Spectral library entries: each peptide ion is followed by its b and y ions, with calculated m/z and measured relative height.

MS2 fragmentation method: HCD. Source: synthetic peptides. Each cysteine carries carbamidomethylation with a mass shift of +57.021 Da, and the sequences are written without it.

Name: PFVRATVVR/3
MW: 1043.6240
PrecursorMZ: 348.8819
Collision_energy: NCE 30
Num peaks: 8
175.119 130 y1
245.128 20 b2
274.187 20 y2
351.224 30 y6++
373.256 30 y3
400.759 250 y7++
474.293 999 y8++
545.341 80 y5

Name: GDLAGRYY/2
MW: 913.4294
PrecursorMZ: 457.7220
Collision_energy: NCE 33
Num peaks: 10
173.056 70 b2
182.081 100 y1
286.140 120 b3
345.145 50 y2
357.177 10 b4
501.246 20 y3
558.267 779 y4
570.299 30 b6
629.304 999 y5
742.388 160 y6

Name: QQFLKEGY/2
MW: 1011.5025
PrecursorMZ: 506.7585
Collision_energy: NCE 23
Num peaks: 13
182.081 460 y1
239.103 150 y2
257.124 180 b2
368.145 100 y3
378.700 260 y6++
404.193 30 b3
416.222 30 b7++
442.729 30 y7++
496.240 999 y4
517.277 30 b4
609.324 460 y5
756.393 779 y6
884.451 20 y7

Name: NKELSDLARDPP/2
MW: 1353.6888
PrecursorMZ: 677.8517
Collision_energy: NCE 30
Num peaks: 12
213.123 62 y2
243.145 427 b2
372.188 500 b3
485.272 198 b4
555.289 135 y5
572.304 62 b5
620.830 250 y11++
668.373 510 y6
783.400 208 y7
870.432 666 y8
983.516 833 y9
1112.558 999 y10

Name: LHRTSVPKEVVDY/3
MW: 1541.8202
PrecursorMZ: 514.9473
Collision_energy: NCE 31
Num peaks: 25
182.081 999 y1
251.150 130 b2
254.653 10 b4++
297.108 659 y2
298.169 160 b5++
347.703 190 b6++
396.177 10 y3
396.230 60 b7++
407.251 160 b3
425.221 60 y7++
460.277 110 b8++
508.299 30 b4
524.799 529 b9++
574.333 559 b10++
595.331 180 b5
623.867 200 b11++
646.846 40 y11++
681.380 420 b12++
694.399 909 b6
715.375 70 y12++
752.383 10 y6
791.452 30 b7
849.435 150 y7
919.547 50 b8
1048.590 20 b9

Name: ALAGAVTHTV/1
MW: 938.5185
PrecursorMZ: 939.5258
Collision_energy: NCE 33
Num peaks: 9
313.187 337 b4
356.193 999 y3
384.224 650 b5
457.241 638 y4
483.293 241 b6
556.309 193 y5
584.340 325 b7
721.399 662 b8
822.447 674 b9